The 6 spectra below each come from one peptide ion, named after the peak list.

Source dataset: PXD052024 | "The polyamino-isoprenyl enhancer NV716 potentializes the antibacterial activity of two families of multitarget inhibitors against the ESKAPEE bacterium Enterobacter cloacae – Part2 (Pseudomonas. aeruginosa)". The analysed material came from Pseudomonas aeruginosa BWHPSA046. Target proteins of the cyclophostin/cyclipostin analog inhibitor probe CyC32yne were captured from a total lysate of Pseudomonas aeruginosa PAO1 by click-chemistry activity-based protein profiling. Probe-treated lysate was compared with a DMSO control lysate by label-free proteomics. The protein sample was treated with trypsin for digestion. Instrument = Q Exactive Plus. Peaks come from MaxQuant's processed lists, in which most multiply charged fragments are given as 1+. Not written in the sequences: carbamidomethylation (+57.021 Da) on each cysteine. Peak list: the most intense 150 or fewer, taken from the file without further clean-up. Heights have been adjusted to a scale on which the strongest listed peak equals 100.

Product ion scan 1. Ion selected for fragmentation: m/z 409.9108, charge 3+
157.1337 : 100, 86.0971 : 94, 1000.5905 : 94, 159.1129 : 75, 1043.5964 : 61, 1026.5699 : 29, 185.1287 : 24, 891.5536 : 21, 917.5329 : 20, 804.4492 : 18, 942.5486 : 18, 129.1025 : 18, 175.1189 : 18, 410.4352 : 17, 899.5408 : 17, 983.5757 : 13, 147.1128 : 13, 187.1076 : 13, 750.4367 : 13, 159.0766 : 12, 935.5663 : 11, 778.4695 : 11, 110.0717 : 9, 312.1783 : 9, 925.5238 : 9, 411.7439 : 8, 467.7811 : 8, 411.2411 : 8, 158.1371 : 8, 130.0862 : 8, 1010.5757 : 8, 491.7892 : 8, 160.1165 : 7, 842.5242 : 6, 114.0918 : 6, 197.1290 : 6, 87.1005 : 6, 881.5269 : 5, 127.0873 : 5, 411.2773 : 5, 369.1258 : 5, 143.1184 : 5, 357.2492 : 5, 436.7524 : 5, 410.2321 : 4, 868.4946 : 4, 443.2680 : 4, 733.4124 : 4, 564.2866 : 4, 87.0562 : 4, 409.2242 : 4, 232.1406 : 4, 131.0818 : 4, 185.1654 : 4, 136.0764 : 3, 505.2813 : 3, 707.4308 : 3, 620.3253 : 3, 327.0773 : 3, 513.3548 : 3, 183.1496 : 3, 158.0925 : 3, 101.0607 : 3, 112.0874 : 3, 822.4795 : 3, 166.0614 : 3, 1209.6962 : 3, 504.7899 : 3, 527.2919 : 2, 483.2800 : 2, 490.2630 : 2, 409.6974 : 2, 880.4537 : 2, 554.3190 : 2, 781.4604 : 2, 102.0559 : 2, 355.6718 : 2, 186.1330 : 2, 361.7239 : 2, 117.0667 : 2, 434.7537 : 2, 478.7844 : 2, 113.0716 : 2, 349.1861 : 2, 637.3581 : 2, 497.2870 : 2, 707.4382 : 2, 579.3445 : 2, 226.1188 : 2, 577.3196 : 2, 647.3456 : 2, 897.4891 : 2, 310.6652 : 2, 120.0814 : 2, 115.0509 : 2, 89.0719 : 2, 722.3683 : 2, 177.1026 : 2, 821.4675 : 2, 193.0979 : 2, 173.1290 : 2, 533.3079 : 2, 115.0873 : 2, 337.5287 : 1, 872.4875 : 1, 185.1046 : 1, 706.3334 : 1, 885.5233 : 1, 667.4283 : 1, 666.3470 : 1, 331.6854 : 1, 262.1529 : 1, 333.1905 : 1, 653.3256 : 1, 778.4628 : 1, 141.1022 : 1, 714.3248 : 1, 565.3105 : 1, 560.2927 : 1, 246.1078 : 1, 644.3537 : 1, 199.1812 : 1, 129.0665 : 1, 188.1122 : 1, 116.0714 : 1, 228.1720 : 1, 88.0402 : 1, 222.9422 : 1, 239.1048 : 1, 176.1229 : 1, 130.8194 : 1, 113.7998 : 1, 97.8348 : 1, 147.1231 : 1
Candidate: AITGSNK[+43.0058]RPLK
Match probability: 90%
Calculated monoisotopic mass: 1226.7095 Da; Share of listed intensity explained: 42%; Protein's organism: Pseudomonas aeruginosa; Residues the ladder does not order: A1-I2, S5-K7, P9-L10
Ions assigned:
86.0971: imm(L/I)
87.0562: imm(N)
87.1005: imm(L/I) iso1
112.0874: imm(R-NH3)
129.1025: y1-H2O
130.0862: y1-NH3
131.0818: int. TG-CO
147.1128: y1
157.1337: a2
158.1371: a2 iso1
159.0766: int. TG
185.1287: b2
186.1330: b2 iso1
246.1078: int. TGS
349.1861: b7-H2O(2+)
357.2492: y3
434.7537: y7-NH3(2+)
443.2680: y7(2+)
513.3548: y4
667.4283: y5-NH3
868.4946: y7-NH3
885.5233: y7
925.5238: y8-NH3
942.5486: y8
1026.5699: y9-NH3
1043.5964: y9

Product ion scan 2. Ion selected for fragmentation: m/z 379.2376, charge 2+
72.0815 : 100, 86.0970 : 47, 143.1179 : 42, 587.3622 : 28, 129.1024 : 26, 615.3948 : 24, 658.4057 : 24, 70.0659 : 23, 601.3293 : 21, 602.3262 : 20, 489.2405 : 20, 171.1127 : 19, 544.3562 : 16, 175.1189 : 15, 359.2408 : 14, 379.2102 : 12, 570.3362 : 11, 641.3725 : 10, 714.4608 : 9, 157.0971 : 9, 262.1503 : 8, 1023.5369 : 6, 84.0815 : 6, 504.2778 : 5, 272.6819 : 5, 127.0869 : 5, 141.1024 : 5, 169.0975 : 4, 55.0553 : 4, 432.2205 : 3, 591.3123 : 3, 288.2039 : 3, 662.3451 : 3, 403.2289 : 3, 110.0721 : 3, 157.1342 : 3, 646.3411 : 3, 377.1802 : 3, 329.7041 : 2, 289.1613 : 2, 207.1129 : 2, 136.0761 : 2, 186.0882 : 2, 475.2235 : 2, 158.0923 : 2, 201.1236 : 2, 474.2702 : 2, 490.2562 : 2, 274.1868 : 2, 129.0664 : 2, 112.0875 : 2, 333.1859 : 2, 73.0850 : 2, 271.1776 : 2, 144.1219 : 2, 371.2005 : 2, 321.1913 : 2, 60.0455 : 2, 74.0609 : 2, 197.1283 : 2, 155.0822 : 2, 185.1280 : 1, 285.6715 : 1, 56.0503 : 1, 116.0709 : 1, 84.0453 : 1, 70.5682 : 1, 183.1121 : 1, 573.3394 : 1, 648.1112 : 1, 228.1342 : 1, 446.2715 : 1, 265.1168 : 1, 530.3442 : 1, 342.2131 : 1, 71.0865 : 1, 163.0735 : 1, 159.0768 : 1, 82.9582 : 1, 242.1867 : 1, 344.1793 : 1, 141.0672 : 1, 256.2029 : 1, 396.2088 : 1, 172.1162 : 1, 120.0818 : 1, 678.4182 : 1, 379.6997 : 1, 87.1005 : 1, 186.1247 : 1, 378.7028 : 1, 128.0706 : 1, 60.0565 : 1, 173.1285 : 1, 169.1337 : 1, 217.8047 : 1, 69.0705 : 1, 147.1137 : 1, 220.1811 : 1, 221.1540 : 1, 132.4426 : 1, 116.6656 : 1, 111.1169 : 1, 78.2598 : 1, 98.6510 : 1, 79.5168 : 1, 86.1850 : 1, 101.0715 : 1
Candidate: VAGK[+43.0058]ALR
Match probability: 90%
Calculated monoisotopic mass: 756.4606 Da; Share of listed intensity explained: 52%; Residues the ladder does not order: none
Ions assigned:
72.0815: imm(V)
73.0850: imm(V) iso1
86.0970: imm(L/I)
87.1005: imm(L/I) iso1
101.0715: int. AG-CO
112.0875: imm(R-NH3)
129.0664: int. AG
143.1179: a2
144.1219: a2 iso1
157.1342: int. AL-CO
158.0923: y1-NH3
171.1127: b2
172.1162: b2 iso1
175.1189: y1
185.1280: int. AL
228.1342: b3
271.1776: y2-NH3
285.6715: y5-NH3(2+)
288.2039: y2
321.1913: y6-NH3(2+)
329.7041: y6(2+)
342.2131: y3-NH3
359.2408: y3
530.3442: y4
570.3362: y5-NH3
587.3622: y5
641.3725: y6-NH3
658.4057: y6

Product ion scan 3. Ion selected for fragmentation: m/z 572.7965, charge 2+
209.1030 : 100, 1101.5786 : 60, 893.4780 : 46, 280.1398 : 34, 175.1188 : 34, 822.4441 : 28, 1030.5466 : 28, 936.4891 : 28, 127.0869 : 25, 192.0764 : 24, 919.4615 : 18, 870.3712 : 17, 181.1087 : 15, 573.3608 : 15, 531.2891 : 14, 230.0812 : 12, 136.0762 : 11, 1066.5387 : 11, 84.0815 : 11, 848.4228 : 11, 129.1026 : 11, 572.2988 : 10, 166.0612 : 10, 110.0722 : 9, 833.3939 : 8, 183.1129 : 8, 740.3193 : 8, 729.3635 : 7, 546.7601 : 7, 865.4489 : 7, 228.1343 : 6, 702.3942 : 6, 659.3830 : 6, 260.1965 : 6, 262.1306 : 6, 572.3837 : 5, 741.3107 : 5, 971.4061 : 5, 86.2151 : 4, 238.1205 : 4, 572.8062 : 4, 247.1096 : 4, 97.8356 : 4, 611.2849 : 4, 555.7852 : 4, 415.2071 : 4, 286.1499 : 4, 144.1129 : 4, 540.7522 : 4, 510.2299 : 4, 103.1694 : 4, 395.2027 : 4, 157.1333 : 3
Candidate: AHAYK[+43.0058]AAVDR
Match probability: 85%
Calculated monoisotopic mass: 1143.5785 Da; Share of listed intensity explained: 40%; Protein's organism: Pseudomonas aeruginosa; Residues the ladder does not order: A1-H2, A6-D9
Ions assigned:
110.0722: imm(H)
136.0762: imm(Y)
175.1188: y1
181.1087: a2
209.1030: b2
262.1306: b3-H2O
280.1398: b3
531.2891: y5
702.3942: y6
848.4228: y7-NH3
865.4489: y7
919.4615: y8-NH3
936.4891: y8

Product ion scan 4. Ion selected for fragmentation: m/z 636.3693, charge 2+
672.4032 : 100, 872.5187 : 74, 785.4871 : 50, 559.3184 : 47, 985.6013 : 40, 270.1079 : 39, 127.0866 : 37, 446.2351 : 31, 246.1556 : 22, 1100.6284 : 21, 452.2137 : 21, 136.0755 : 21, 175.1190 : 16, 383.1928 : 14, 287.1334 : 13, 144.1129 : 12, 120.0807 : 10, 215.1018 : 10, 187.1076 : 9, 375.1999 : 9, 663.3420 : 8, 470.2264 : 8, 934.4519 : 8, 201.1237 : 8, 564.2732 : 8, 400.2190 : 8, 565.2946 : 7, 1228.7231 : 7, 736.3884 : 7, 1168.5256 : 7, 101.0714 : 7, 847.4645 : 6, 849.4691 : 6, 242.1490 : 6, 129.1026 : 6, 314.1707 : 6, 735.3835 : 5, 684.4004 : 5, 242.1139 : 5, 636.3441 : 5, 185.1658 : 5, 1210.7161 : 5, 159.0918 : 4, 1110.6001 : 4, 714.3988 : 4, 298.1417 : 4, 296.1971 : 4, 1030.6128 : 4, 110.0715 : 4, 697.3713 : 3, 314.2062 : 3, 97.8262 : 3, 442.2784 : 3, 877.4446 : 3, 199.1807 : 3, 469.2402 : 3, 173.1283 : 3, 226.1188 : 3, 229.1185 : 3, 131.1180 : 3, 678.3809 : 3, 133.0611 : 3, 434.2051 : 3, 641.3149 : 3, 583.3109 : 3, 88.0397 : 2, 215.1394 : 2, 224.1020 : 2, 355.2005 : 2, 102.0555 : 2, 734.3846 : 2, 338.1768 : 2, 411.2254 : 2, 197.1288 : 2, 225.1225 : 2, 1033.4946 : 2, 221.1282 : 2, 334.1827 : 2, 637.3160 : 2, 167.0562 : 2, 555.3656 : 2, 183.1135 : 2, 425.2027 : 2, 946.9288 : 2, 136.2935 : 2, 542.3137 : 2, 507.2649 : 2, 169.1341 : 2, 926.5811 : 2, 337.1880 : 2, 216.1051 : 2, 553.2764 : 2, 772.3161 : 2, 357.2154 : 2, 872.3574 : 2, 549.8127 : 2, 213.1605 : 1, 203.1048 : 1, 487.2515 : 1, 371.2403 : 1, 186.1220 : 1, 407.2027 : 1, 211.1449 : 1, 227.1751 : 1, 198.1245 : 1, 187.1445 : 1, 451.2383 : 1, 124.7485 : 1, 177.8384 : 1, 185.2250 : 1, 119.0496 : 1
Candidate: K[+43.0058]DLSILLAEAR
Match probability: 85%
Calculated monoisotopic mass: 1270.7245 Da; Share of listed intensity explained: 62%; Residues the ladder does not order: none
Ions assigned:
88.0397: imm(D)
102.0555: imm(E)
144.1129: a1
173.1283: int. LS-CO
175.1190: y1
183.1135: int. LS-H2O
199.1807: int. IL-CO
201.1237: int. LS
227.1751: int. IL
229.1185: int. DL
246.1556: y2
270.1079: b2-NH3
287.1334: b2
296.1971: int. LSI-H2O
314.1707: int. LAE
314.2062: int. LSI
357.2154: b6(2+)
375.1999: y3
383.1928: b3-NH3
400.2190: b3
446.2351: y4
469.2402: b4-H2O
470.2264: b4-NH3
487.2515: b4
559.3184: y5
583.3109: b5-NH3
672.4032: y6
785.4871: y7
872.5187: y8
985.6013: y9
1100.6284: y10

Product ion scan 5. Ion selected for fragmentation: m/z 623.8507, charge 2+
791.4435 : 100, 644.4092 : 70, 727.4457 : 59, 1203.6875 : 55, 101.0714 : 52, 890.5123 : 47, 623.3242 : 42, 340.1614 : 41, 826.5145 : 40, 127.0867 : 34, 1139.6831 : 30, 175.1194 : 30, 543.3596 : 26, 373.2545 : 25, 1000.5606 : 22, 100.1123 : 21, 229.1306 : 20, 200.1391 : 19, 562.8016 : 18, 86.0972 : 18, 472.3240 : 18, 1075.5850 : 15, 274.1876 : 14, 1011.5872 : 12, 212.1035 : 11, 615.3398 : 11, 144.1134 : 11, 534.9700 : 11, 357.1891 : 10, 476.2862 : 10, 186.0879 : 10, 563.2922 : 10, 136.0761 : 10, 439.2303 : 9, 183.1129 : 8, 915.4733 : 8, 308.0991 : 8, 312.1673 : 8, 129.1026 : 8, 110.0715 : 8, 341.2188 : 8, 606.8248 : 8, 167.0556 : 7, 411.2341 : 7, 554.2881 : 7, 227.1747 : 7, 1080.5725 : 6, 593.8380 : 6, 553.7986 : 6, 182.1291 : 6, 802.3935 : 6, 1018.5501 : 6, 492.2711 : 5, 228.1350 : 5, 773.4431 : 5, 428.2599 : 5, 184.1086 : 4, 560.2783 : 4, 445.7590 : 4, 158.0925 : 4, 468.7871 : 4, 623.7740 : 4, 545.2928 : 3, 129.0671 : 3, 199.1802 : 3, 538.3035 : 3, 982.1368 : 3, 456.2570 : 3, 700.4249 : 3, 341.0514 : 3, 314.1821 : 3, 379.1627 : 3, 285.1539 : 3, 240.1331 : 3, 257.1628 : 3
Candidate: K[+43.0058]GQVM[+15.9949]TAVVVR
Match probability: 90%
Calculated monoisotopic mass: 1245.6863 Da; Share of listed intensity explained: 61%; Protein's organism: Pseudomonas aeruginosa; Residues the ladder does not order: none
Ions assigned:
101.0714: imm(Q)
144.1134: a1
158.0925: y1-NH3
175.1194: y1
186.0879: int. GQ
200.1391: int. QV-CO
212.1035: b2-NH3
228.1350: int. QV
229.1306: b2
257.1628: y2-NH3
274.1876: y2
285.1539: int. GQV
340.1614: b3-NH3
357.1891: b3
373.2545: y3
428.2599: a4
439.2303: b4-NH3
445.7590: y8(2+)
456.2570: b4
472.3240: y4
538.3035: y10(2+)
543.3596: y5
615.3398: precursor-NH3(2+)
644.4092: y6
727.4457: y7-CH4SO
773.4431: y7-H2O
791.4435: y7
826.5145: y8-CH4SO
890.5123: y8
1000.5606: y9-H2O
1075.5850: y10

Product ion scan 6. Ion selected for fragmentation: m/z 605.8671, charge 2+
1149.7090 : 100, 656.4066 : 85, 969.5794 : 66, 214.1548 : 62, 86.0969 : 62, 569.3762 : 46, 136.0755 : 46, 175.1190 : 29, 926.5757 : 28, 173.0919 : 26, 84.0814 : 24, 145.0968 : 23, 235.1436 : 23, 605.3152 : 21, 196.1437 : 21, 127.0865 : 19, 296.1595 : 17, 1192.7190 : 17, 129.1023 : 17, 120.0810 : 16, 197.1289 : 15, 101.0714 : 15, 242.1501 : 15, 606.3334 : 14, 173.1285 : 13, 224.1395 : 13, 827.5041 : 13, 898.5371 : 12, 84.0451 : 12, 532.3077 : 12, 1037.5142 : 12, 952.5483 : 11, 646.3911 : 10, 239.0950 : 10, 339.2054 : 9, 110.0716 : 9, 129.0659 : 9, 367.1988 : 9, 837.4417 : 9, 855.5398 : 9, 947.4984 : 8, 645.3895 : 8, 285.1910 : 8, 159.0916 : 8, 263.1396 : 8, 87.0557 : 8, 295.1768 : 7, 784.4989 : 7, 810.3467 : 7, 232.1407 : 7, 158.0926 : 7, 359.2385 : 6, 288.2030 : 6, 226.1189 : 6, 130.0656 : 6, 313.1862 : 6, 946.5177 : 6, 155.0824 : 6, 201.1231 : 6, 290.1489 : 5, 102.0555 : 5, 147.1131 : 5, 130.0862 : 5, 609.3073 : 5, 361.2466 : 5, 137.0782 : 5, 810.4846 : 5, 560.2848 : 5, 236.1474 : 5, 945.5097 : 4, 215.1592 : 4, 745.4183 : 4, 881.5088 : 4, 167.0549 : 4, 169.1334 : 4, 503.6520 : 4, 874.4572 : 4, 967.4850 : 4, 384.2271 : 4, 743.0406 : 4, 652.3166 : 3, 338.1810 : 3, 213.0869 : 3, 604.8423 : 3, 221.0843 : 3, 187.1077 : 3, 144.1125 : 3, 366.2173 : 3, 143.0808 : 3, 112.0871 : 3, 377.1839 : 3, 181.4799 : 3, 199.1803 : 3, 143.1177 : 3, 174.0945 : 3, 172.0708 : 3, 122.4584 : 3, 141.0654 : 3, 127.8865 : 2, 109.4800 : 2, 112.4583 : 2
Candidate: QIAAK[+43.0058]SPIAIR
Match probability: 90%
Calculated monoisotopic mass: 1209.7194 Da; Share of listed intensity explained: 42%; Residues the ladder does not order: Q1-I2, P7-I8
Ions assigned:
84.0451: imm(Q-NH3)
86.0969: imm(L/I)
101.0714: a1
112.0871: imm(R-NH3)
143.0808: int. AA
158.0926: y1-NH3
175.1190: y1
214.1548: a2
215.1592: a2 iso1
224.1395: b2-H2O
242.1501: b2
285.1910: y5(2+)
288.2030: y2
295.1768: b3-H2O
296.1595: b3-NH3
313.1862: b3
359.2385: y3
366.2173: b4-H2O
367.1988: b4-NH3
384.2271: b4
569.3762: y5
656.4066: y6
810.4846: y7-NH3
827.5041: y7
881.5088: y8-NH3
898.5371: y8
952.5483: y9-NH3
969.5794: y9